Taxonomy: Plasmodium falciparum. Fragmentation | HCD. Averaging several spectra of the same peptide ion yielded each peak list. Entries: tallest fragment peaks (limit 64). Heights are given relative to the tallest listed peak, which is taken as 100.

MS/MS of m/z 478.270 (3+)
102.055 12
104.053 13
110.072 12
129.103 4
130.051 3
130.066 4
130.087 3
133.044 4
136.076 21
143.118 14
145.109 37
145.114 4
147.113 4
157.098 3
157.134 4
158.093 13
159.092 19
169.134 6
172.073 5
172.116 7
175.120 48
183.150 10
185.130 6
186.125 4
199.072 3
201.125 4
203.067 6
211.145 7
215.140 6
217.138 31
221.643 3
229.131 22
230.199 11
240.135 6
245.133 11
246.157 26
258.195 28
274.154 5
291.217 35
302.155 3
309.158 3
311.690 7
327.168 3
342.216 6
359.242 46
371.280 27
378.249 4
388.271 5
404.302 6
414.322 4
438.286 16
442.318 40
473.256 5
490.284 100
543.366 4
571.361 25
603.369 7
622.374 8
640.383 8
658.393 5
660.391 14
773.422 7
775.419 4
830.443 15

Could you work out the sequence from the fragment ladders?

Charge 3+ and m/z 478.270 put the neutral mass of the precursor at 1431.788 Da.

y ladder from the C-terminus, baseline water + proton = 19.018:
y1 175.120: +156.102 = R
y2 246.157: +71.037 = A
y3 359.242: +113.085 = L/I
y4 490.284: +131.042 = M
y5 603.369: +113.085 = L/I
y6 660.391: +57.022 = G
y7 775.419: +115.028 = D
What is left from the last y ion to MH+: 657.38 = residues left unassigned

b ladder, starting at 1.007 for a proton, read from the N-terminus:
b1 258.195: +257.188 = L/I with the terminal +144.10
b2 371.280: +113.085 = L/I
b3 442.318: +71.038 = A
b4 571.361: +129.043 = E
b5 658.393: +87.032 = S
b6 773.422: +115.029 = D
b7 830.443: +57.021 = G

Match: [iTRAQ4plex]-ILAESDGIMIAR, calculated mass 1431.788 Da. The steps do not tell L from I, so the letters chosen there are not shown by the ladders.

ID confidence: 0.99
Ion assignments: y4 490.284, y1 175.120, y3 359.242, b3 442.318, intact tag 145.109, int IM-CO 217.138, b1 258.195, b2 371.280, y2 246.157, b4 571.361, y2-NH3 229.131, b7 830.443, y6 660.391, y1-NH3 158.093, imm M 104.053, imm E 102.055, int IM 245.133, a1 230.199, b5-H2O 640.383, b6 773.422, y5 603.369, y3-NH3 342.216, int LA 185.130, int SD 203.067, b5 658.393, y4-NH3 473.256, int LA-CO 157.134, a3 414.322, a4 543.366, y7 775.419, int GIM 302.155